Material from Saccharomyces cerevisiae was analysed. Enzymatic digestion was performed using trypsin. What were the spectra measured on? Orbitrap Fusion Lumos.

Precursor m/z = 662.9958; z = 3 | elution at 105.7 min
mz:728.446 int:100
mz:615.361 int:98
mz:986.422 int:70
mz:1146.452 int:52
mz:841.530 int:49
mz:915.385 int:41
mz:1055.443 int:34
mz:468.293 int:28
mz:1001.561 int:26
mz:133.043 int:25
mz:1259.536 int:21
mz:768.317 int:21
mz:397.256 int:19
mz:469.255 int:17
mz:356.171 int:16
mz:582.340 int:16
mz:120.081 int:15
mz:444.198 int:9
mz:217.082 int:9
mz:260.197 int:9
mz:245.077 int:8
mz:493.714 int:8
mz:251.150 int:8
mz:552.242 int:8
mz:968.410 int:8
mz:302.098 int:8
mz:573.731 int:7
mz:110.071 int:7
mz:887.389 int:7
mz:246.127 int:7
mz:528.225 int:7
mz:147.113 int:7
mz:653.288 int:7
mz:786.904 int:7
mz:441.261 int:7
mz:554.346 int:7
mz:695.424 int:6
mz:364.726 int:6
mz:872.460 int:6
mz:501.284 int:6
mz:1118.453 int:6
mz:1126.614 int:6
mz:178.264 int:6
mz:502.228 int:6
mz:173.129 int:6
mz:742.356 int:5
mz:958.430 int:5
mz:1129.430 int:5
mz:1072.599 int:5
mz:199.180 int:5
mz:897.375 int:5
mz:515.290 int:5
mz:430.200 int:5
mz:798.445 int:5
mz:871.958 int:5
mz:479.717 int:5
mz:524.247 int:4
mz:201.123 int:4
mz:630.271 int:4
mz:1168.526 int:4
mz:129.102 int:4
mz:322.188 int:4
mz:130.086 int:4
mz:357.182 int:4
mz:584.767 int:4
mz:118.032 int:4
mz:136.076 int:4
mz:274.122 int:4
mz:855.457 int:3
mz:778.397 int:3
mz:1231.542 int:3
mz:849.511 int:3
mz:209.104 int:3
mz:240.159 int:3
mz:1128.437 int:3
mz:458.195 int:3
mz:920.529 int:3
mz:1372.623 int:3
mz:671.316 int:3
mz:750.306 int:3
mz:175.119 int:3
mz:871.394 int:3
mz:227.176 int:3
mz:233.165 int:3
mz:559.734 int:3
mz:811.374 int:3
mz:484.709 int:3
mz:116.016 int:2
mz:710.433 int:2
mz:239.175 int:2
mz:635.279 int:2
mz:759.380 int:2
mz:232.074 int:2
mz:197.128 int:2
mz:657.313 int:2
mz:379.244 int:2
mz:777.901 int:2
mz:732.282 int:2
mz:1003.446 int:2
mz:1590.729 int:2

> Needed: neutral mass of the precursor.
Applying (m/z − 1.00728) × 3 yields 1985.966 Da.

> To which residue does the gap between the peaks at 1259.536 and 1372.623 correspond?
Gap: 113.087 | Match: leucine or isoleucine (L/I) | Residue mass: 113.084

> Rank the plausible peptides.
DEGLHTDFAC[Carbamidomethyl]LLFAHLK
Estimated probability: 99%

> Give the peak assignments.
{"y1": 147.113, "y2": 260.197, "y3": 397.256, "y4": 468.293, "y5": 615.361, "y6": 728.446, "y6 2+": 364.726, "y7": 841.530, "y8": 1001.561, "y8 2+": 501.284, "y9": 1072.599, "y13 2+": 786.904, "y15 2+": 871.958, "b2": 245.077, "b3": 302.098, "b5": 552.242, "b6": 653.288, "b7": 768.317, "b8": 915.385, "b8 2+": 458.195, "b9": 986.422, "b9 2+": 493.714, "b10": 1146.452, "b10 2+": 573.731, "b11": 1259.536, "b11 2+": 630.271, "b12": 1372.623, "b14": 1590.729, "y1-H2O": 129.102, "y1-NH3": 130.086, "y3-H2O": 379.244, "y13-H2O 2+": 777.901, "y13-NH3 2+": 778.397, "b6-H2O": 635.279, "b7-H2O": 750.306, "b8-H2O": 897.375, "b9-H2O": 968.410, "b9-H2O 2+": 484.709, "b10-H2O": 1128.437, "a2": 217.082, "a5": 524.247, "a8": 887.389, "a9": 958.430, "a10": 1118.453, "a11": 1231.542, "int(LL-CO)": 199.180, "int(AH)": 209.104, "int(LL)": 227.176, "int(AC[Carbamidomethyl])": 232.074, "int(C[Carbamidomethyl]L-CO)": 246.127, "int(LH)": 251.150, "int(C[Carbamidomethyl]L)": 274.122, "int(AHL)": 322.188, "int(FAH)": 356.171, "int(LFAH)": 469.255, "Imm-H": 110.071, "Imm-F": 120.081, "Imm-C(cam)": 133.043, "y15 2+ isotope": 872.460}

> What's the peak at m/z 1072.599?
The ion at m/z 1072.599 is y9, corresponding to the last 9 residues (ACLLFAHLK), charge 1+.